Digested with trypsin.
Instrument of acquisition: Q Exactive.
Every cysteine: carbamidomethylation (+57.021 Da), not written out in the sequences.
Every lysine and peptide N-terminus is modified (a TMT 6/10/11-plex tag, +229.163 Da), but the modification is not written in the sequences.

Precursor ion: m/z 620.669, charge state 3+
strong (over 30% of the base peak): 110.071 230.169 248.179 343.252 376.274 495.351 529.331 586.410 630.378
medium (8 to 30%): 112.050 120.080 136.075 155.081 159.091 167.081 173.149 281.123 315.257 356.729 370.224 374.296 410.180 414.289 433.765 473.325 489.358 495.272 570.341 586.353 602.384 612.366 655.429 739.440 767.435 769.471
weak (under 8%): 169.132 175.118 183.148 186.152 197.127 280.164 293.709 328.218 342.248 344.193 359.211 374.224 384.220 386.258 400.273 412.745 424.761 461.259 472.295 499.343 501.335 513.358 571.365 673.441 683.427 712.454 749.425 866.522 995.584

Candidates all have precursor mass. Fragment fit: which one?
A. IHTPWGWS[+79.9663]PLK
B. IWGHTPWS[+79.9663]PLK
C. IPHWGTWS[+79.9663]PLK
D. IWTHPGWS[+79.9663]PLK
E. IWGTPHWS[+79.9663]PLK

Select D (IWTHPGWS[+79.9663]PLK). Series b and y, matched ions: 6 for A, 8 for B, 6 for C, 10 for D and 8 for E.

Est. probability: 99%
Interpreted peaks:
| m/z | ion |
|---|---|
| 110.071 | imm H |
| 155.081 | internal-PG |
| 159.091 | imm W |
| 230.169 | intact tag |
| 293.709 | y3++ |
| 315.257 | a1 |
| 328.218 | y4-H3PO4++ |
| 343.252 | b1 |
| 376.274 | y1 |
| 384.220 | b4++ |
| 461.259 | b6++ |
| 489.358 | y2 |
| 501.335 | a2 |
| 529.331 | b2 |
| 586.410 | y3 |
| 602.384 | a3 |
| 612.366 | b3-H2O |
| 630.378 | b3 |
| 655.429 | y4-H3PO4 |
| 739.440 | a4 |
| 749.425 | b4-H2O |
| 767.435 | b4 |
| 995.584 | y7-H3PO4 |